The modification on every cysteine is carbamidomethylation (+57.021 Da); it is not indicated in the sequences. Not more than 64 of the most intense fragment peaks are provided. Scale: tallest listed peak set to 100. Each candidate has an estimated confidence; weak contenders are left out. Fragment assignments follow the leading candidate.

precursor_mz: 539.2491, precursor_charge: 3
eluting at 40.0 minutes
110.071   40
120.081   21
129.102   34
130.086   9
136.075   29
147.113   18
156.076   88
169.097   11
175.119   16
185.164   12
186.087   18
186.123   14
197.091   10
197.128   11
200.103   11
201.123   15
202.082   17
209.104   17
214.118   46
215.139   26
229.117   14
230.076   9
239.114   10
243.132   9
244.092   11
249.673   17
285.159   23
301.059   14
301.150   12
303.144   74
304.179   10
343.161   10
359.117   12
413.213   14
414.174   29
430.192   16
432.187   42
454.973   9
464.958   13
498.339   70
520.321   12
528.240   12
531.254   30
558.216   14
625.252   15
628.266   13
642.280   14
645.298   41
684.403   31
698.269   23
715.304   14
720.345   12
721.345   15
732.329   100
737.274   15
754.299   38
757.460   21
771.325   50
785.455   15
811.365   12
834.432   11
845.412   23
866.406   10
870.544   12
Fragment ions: 110.071 = imm. H, 120.081 = imm. F, 156.076 = y1, 186.087 = int NA, 186.123 = a2, 197.091 = b2-NH3, 200.103 = int AQ, 201.123 = int LS, 202.082 = int SN, 214.118 = b2, 215.139 = int EL-CO, 229.117 = int VE, 230.076 = int DN, 243.132 = int EL, 244.092 = int QD, 301.150 = int SNV, 303.144 = y2, 343.161 = int NVE, 359.117 = int DNE, 413.213 = b4, 414.174 = y3-H2O, 430.192 = int SNVE, 432.187 = y3, 528.240 = b5, 531.254 = y4, 625.252 = b6-NH3, 628.266 = y5-NH3, 642.280 = b6, 645.298 = y5, 715.304 = y6-NH3, 732.329 = y6, 754.299 = b7-NH3, 771.325 = b7, 845.412 = y7, 866.406 = b8-H2O
Sequence: VNAQDNELSNVEFH (firm)
Theoretical neutral mass: 1614.7274 Da | Precursor error: -1.2 ppm | Cleavages seen: 11 of 13 | Neutral mass: 1614.725 Da | Order taken from the database: V1-N2, A3-Q4

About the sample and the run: The sample was taken from Homo sapiens. The technique used to fragment the peptides was HCD.